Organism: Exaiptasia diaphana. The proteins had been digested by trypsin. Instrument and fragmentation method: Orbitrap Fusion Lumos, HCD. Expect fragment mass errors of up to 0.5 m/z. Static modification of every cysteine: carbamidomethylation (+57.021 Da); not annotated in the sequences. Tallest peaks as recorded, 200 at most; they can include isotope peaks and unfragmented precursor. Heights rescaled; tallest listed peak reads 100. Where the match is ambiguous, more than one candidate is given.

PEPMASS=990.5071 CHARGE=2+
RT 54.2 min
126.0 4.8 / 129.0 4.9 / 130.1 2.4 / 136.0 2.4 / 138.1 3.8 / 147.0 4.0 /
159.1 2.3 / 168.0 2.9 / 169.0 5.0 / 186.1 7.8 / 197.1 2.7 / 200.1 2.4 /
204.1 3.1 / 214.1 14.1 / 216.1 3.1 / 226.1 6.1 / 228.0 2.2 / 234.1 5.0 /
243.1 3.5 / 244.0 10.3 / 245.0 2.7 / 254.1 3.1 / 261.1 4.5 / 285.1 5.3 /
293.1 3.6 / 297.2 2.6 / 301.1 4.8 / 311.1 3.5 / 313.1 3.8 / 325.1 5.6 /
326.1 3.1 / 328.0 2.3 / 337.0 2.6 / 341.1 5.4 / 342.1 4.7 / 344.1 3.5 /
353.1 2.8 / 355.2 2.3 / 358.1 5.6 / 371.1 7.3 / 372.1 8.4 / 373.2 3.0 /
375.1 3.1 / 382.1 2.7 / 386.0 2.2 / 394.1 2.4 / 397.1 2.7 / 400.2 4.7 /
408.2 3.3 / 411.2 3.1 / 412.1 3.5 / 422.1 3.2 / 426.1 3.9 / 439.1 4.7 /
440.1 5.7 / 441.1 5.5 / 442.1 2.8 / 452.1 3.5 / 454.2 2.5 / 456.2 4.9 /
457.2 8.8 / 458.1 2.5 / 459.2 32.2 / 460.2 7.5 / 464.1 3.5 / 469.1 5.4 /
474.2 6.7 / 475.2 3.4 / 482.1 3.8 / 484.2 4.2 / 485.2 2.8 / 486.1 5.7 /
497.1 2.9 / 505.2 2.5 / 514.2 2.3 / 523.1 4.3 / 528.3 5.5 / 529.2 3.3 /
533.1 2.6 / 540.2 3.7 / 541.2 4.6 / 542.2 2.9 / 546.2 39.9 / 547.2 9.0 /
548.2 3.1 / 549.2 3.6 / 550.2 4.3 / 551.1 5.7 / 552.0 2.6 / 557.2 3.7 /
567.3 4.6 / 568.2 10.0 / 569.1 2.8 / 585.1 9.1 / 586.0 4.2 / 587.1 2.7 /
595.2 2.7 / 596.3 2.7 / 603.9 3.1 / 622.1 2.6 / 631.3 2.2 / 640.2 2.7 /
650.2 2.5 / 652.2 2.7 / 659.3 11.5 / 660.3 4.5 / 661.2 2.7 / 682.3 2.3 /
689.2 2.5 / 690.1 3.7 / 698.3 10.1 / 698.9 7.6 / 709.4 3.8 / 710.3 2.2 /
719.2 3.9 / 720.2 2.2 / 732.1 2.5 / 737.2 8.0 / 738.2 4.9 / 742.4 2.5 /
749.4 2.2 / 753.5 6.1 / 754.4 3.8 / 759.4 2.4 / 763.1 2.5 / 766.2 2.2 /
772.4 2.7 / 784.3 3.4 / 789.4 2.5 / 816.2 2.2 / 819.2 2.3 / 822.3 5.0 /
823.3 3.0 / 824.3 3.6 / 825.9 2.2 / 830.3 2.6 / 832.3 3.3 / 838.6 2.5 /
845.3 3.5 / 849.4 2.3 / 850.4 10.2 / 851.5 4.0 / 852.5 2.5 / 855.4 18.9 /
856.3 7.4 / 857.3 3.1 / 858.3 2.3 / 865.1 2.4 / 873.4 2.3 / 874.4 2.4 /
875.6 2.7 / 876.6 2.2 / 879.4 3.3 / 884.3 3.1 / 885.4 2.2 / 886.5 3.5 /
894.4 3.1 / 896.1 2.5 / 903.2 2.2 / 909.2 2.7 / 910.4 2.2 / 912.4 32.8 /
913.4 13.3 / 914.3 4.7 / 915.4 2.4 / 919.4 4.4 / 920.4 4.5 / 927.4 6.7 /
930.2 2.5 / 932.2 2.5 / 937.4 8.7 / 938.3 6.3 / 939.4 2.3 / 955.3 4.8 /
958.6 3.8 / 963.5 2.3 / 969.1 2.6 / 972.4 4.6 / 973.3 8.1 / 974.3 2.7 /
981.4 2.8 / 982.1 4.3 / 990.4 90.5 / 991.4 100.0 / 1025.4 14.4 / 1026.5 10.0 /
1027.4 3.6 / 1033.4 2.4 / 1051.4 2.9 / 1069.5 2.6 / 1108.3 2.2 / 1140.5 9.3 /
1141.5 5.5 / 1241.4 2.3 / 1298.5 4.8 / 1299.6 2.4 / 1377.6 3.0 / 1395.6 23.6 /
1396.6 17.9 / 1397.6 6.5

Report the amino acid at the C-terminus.
Lysine (K)

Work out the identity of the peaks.
129.0 = y1-H2O, 147.0 = y1, 186.1 = a2, 197.1 = b2-NH3, 214.1 = b2, 216.1 = y2-H2O, 234.1 = y2, 285.1 = b3, 325.1 = b4-NH3, 344.1 = y3-H2O, 439.1 = b5-H2O, 440.1 = b5-NH3, 457.2 = b5, 458.1 = b5 isotope, 459.2 = y4, 460.2 = y4 isotope, 546.2 = y5, 547.2 = y5 isotope, 557.2 = a6, 567.3 = b6-H2O, 568.2 = b6-NH3, 569.1 = b6-NH3 isotope, 585.1 = b6, 586.0 = b6 isotope, 659.3 = y6, 660.3 = y6 isotope, 682.3 = b7, 822.3 = b9-H2O, 855.4 = y8, 856.3 = y8 isotope, 894.4 = y9-H2O, 912.4 = y9, 913.4 = y9 isotope, 937.4 = b10-H2O, 955.3 = b10, 1025.4 = y10, 1026.5 = y10 isotope, 1051.4 = b11-NH3, 1108.3 = b12-NH3, 1140.5 = y11, 1141.5 = y11 isotope, 1298.5 = y13, 1299.6 = y13 isotope, 1377.6 = y14-H2O, 1395.6 = y14, 1396.6 = y14 isotope

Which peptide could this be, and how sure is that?
- VNAGDQPGTDLGPVISPQSK (99%)

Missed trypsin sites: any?
Zero.

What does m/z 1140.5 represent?
Peak m/z 1140.5 -> y11: the last 11 residues (DLGPVISPQSK), charge 1+.

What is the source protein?
methylmalonate-semialdehyde dehydrogenase (CoA acylating) (A0A913X591), residues 333 to 352.